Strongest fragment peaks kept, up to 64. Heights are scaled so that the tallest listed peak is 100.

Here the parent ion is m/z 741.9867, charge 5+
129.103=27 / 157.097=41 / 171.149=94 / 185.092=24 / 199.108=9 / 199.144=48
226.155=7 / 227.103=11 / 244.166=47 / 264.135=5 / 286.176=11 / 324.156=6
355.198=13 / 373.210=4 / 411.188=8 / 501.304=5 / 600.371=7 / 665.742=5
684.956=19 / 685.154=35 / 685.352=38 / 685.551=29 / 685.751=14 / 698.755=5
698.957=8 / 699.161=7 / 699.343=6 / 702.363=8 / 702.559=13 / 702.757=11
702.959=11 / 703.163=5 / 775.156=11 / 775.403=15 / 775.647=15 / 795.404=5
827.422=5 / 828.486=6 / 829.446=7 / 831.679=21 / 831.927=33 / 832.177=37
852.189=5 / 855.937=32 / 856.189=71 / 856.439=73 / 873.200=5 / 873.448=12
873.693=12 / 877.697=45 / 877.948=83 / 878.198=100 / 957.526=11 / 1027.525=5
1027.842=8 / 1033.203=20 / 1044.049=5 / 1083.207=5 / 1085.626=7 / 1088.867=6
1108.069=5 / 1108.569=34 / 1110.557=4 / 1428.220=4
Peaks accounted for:
244.17,y2
373.21,y3
501.30,y4
600.37,y5
828.49,y7
957.53,y8
1085.63,y9
1108.07,y19^2
1033.20,y27^3
1108.57,y29^3
684.96,y30^5
702.36,y31^5
199.14,b2
286.18,b3
129.10,y1-H2O
226.16,y2-H2O
355.20,y3-H2O
171.15,a2
324.16,int. PPE
411.19,int. SPPE
685.15,y30^5 iso1
685.35,y30^5 iso2
685.55,y30^5 iso3
702.56,y31^5 iso1
702.76,y31^5 iso2
702.96,y31^5 iso3
Hits: {"VVSPPEPEKEEAAKEEATKEEEAIKEEVVKEPK": "fairly high, 90%"}
Formula: C161H265N39O60
Error: +2.4 ppm
Share of listed intensity explained: 41%
Bonds covered: 12 of 32
Protein: Cell cycle and apoptosis regulator protein 2 (CCAR2, Q8N163)
Taxon: Homo sapiens
Measured neutral mass: 3704.897 Da
Stretches of unproven order: P5-E6, P7-K14, E15-I24, E27-V28, P32-K33

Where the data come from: Sample source (organism): Homo sapiens. Digestion of the proteins employed trypsin. Fragmentation: HCD.